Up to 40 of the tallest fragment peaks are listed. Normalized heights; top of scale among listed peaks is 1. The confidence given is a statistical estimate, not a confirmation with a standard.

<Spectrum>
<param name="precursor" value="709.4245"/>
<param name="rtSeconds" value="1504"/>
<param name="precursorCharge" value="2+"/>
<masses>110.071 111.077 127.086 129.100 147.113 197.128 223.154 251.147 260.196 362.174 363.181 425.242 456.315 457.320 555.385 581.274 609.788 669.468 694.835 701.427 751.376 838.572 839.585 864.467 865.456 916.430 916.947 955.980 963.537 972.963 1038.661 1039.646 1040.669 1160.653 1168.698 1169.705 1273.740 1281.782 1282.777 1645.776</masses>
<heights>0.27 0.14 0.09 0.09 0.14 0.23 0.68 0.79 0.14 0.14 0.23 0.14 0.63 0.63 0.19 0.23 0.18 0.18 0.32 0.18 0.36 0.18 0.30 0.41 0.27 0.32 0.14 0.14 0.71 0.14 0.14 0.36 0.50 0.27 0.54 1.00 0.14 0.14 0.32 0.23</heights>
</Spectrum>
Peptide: HLEAEGIIVPVLK, 99%
Share of listed intensity explained: 26%; Backbone bonds with an ion: 7 of 12; Residues the ladder does not order: H1-L2, A4-E5, G6-I8, P10-V11
Identified fragments:
110.071 → imm H
147.113 → y1+
223.154 → a2+
251.147 → b2+
260.196 → y2+
456.315 → y4+
555.385 → y5+
838.572 → y8+
1038.661 → y10+

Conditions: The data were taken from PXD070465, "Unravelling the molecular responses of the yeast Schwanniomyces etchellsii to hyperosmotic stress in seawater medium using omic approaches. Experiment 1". Cells lysed, protein cleaned on 1D SDS-PAGE gel, trypsin digestion; nanoLC C18, 45 min gradient, TripleTOF 6600plus in SWATH mode, spectral library from gel slices. Conditions of this sample: organism: Schwanniomyces etchellsii; strain: CECT 11406; material: yeast cells. Proteolysis was carried out with trypsin. Data acquired on TripleTOF 6600+.